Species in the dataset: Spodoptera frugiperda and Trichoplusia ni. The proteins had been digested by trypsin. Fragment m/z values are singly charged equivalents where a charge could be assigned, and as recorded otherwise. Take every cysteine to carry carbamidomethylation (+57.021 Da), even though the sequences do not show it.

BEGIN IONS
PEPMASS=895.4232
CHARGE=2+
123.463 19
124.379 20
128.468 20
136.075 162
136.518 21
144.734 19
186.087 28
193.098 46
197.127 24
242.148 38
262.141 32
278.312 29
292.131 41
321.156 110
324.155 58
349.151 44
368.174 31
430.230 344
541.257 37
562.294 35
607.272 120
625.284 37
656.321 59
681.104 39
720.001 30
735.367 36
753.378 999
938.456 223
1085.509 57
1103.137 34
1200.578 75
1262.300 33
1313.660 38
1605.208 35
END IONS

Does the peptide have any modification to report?
No, none.

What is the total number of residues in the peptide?
Residue count: 18.

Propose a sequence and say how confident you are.
AGGYQLDFGGAPPEPADK
How sure: very strong
Also possible: n/a

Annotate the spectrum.
753.378 y7, 430.230 y4, 938.456 y10, 136.075 imm(Y), 607.272 int(PPEPAD), 321.156 a4, 656.321 y6, 324.155 int(PPE), 1085.509 y11, 349.151 b4, 292.131 int(YQ), 1313.660 y13, 242.148 int(QL), 541.257 y5-H2O, 735.367 y7-H2O, 262.141 y2, 186.087 b3

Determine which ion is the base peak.
At m/z 753.378 the ion is y7, which denotes the last 7 residues (PPEPADK), charge 1+.

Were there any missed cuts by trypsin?
It has none.

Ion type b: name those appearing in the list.
b3 and b4.